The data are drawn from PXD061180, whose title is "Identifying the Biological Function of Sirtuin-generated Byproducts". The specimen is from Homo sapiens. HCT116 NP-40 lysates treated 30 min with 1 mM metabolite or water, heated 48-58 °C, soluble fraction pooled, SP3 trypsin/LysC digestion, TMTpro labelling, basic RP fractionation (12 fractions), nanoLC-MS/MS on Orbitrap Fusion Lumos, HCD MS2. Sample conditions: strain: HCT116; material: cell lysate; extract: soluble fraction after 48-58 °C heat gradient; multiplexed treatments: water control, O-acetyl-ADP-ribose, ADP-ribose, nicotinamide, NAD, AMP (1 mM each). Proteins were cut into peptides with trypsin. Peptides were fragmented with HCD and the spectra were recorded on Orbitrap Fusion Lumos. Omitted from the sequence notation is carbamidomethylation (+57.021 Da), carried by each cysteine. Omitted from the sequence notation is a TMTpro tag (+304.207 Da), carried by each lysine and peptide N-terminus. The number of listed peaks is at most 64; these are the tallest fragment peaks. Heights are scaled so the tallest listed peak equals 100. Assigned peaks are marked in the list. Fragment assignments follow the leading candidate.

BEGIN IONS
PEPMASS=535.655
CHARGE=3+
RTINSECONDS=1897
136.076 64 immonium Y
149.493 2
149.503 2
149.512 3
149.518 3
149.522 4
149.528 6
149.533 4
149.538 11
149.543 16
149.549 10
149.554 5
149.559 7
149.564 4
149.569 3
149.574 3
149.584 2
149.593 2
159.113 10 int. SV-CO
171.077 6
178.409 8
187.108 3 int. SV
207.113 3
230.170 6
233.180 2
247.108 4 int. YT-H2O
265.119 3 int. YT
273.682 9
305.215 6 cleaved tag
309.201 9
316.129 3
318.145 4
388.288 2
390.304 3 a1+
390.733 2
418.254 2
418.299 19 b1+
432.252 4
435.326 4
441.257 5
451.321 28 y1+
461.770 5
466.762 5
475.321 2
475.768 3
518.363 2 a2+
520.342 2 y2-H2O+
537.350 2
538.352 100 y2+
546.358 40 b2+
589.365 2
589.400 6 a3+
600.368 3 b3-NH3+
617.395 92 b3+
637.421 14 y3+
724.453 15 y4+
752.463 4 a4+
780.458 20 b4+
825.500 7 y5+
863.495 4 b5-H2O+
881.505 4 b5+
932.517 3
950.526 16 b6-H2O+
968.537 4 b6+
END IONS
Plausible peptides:
#1 LQAYTSVSK: 99%
PTMs: only the fixed ones; Molecular formula: C60[13C]14H123N13[15N]4O21; Intensity explained: 73%; Bond coverage: 8 of 8; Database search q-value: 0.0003; Protein: Nck-associated protein 1 (NCKAP1, Q9Y2A7); Position in protein: 493-501; Species: Homo sapiens; Precursor neutral mass: 1603.943 Da